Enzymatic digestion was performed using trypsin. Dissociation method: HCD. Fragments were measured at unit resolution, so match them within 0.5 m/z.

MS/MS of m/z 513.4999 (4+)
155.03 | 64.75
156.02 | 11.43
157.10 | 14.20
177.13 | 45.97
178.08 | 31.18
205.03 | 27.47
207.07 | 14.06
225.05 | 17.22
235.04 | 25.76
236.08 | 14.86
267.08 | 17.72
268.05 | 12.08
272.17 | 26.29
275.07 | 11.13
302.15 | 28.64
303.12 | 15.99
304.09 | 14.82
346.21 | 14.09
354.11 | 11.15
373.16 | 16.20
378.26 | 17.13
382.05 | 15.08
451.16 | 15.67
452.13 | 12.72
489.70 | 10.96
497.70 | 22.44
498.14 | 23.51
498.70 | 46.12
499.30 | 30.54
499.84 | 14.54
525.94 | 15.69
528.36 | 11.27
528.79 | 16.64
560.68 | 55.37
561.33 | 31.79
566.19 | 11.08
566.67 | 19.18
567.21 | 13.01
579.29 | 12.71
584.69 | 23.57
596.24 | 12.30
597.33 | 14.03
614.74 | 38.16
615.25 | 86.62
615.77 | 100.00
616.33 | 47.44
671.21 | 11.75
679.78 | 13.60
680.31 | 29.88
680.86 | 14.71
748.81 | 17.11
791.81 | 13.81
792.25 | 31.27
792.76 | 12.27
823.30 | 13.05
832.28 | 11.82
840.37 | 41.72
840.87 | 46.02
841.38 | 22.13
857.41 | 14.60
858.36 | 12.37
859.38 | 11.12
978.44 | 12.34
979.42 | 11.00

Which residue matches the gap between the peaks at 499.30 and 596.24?
A difference of 96.94 is observed; it matches proline (P), residue mass 97.05.

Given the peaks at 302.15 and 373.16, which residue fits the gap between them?
gap=71.01; residue=alanine (A); residue mass=71.04

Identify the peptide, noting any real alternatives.
PGFAPSHEPHHC(cam)TPARPR [99%]

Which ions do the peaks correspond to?
b2+: 155.03
y1-H2O+: 157.10
y2+: 272.17
b3+: 302.15
b4+: 373.16
y4+: 499.30
y14+++: 560.68
y9++: 566.67
y5-NH3+: 579.29
y5+: 596.24
y10++: 615.25
b8+: 823.30
y14++: 840.37
y7+: 857.41

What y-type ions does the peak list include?
y2, y4, y5, y7, y9, y10 and y14.

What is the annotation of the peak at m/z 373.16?
The ion observed at m/z 373.16 is b4+. It represents the first 4 residues (PGFA), charge 1+.

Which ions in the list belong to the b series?
b2, b3, b4 and b8.